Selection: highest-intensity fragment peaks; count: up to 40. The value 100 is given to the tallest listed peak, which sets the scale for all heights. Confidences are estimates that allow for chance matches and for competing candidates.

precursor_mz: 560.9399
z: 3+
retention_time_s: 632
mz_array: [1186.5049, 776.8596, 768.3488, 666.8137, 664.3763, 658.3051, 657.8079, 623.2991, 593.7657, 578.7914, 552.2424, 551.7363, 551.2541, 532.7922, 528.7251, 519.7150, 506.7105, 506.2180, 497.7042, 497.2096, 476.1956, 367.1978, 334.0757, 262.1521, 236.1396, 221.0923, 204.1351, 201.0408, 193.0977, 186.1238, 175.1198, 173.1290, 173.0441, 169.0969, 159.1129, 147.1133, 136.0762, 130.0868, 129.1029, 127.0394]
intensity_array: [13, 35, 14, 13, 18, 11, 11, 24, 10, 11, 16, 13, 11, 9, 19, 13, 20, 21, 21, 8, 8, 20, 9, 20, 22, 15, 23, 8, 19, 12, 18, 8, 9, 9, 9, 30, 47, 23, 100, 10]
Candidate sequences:
#1 KGYSPTHREEEYGK, probability 0.99
Modifications: none
Elemental formula: C73H109N21O25
Calculated monoisotopic mass: 1679.7903 Da
Precursor error: +4.5 ppm
Explained intensity: 51%
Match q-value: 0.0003
Interpreted peaks:
147.11 → y1
204.14 → y2
367.20 → y3
623.30 → y10++
666.81 → y11++
776.86 → y13++
186.12 → b2
657.81 → b11++
129.10 → y1-H2O
130.09 → y1-NH3
658.31 → y11-NH3++
768.35 → y13-NH3++
169.10 → b2-NH3
136.08 → immonium Y

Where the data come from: Proteins were proteolysed with trypsin. Acquired on Q Exactive HF with HCD.